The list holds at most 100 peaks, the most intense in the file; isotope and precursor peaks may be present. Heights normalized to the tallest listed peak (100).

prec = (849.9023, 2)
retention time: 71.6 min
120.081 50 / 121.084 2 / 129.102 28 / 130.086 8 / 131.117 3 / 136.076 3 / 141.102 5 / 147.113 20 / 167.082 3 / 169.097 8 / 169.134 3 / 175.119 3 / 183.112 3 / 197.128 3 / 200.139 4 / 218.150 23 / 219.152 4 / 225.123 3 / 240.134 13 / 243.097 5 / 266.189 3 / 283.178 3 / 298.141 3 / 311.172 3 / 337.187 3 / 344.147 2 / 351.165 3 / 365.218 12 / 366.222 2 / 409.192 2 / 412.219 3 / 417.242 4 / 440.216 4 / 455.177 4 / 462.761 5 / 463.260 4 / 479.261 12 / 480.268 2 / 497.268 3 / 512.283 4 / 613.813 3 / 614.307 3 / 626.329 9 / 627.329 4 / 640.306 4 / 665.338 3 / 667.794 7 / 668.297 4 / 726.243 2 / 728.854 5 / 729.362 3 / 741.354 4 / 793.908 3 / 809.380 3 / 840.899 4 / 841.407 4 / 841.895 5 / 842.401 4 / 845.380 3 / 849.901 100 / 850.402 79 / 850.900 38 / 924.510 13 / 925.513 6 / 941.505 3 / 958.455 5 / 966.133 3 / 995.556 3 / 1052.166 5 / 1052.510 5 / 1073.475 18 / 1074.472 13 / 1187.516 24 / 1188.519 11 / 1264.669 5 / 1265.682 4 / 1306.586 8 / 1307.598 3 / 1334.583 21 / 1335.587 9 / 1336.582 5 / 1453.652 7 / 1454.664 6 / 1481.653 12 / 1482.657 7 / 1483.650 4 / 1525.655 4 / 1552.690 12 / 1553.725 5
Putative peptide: [+42.0106]-AETEERSLDNFFAK 99%
PTMs: acetylation on the N-terminus
Molecular formula: C74H111N19O27
Calculated monoisotopic mass: 1697.7897 Da
Matched intensity: 76%
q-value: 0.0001
Protein match: Protein CDV3 (Cdv3, Q4VAA2)
Residues: 2-15
Observed mass: 1697.790 Da
Ion assignments: imm(F) 120.08, imm(F) M+1 121.08, y1-H2O 129.10, y1-NH3 130.09, y1 147.11, y2-H2O 200.14, y2 218.15, y2 M+1 219.15, b2 243.10, b3 344.15, y3 365.22, y3 M+1 366.22, b4-H2O 455.18, y4 512.28, y10^2 613.81, y5 626.33, y5 M+1 627.33, b11^2 667.79, b11^2 M+1 668.30, y12^2 728.85, y12^2 M+1 729.36, y6 741.35, prec-H2O^2 840.90, prec-H2O^2 M+1 841.41, prec^2 849.90, prec^2 M+1 850.40, prec^2 M+2 850.90, b8 958.46, b9 1073.48, b9 M+1 1074.47, b10 1187.52, b10 M+1 1188.52, a11 1306.59, a11 M+1 1307.60, b11 1334.58, b11 M+1 1335.59, b11 M+2 1336.58, a12 1453.65, a12 M+1 1454.66, b12 1481.65, b12 M+1 1482.66, b12 M+2 1483.65, b13 1552.69

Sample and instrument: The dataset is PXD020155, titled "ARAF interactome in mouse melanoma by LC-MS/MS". Species of origin: Mus musculus. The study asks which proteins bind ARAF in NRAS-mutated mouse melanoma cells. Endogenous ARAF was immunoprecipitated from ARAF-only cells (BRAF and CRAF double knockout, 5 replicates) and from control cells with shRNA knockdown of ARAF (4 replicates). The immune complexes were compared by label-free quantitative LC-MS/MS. Experimental condition: strain: NRAS-mutated mouse melanoma cells; material: cultured melanoma cells; medium: HAM F-12 with 10% fetal bovine serum; extract: anti-ARAF immunoprecipitation, on-bead tryptic digest. The digestion used trypsin. Fragmentation by HCD; spectra measured on Q Exactive HF-X.